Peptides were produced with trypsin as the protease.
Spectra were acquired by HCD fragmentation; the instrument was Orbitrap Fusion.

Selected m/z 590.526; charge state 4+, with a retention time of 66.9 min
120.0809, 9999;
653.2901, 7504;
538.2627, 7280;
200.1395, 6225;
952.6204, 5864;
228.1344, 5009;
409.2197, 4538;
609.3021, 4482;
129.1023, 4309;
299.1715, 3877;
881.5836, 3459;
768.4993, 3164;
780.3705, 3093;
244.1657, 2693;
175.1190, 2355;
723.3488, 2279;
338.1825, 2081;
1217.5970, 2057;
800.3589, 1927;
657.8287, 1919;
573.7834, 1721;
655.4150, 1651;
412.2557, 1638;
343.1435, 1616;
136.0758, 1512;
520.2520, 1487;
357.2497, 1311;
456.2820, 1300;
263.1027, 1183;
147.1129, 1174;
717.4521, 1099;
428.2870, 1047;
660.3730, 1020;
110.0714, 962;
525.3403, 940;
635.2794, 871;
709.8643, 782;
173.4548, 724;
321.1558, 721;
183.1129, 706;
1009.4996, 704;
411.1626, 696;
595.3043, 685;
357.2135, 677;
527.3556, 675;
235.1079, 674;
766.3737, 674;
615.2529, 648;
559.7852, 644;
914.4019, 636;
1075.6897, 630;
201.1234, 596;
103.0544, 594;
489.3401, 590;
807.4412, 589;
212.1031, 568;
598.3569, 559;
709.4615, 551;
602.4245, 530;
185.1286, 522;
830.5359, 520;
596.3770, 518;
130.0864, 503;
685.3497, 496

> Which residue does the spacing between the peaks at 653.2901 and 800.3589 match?
The residue matching the gap of 147.0688 is phenylalanine (F), residue mass 147.0684.

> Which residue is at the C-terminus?
Arginine, written R.

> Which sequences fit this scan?
KIDVFGFSDHAPMNFDEAYR
Confidence in the match: 99%

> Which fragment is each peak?
175.1190 → y1
338.1825 → y2
409.2197 → y3
538.2627 → y4
653.2901 → y5
800.3589 → y6
914.4019 → y7
635.2794 → y16^3
357.2135 → b3
456.2820 → b4
660.3730 → b6
807.4412 → b7
1009.4996 → b9
573.7834 → b10^2
1217.5970 → b11
609.3021 → b11^2
657.8287 → b12^2
723.3488 → b13^2
780.3705 → b14^2
321.1558 → y2-17
520.2520 → y4-18
235.1079 → internal FS
263.1027 → internal FD
343.1435 → internal PMN
411.1626 → internal SDHA
110.0714 → imm H
120.0809 → imm F
136.0758 → imm Y
Another precursor seems to contribute: NLALLQVALPK (2+), giving y1 147.1129, b2 228.1344, y2 244.1657, b3 299.1715, y3 357.2497, b4 412.2557, y4 428.2870, b5 525.3403, y5 527.3556, y6 655.4150, y7 768.4993, y8 881.5836, y9 952.6204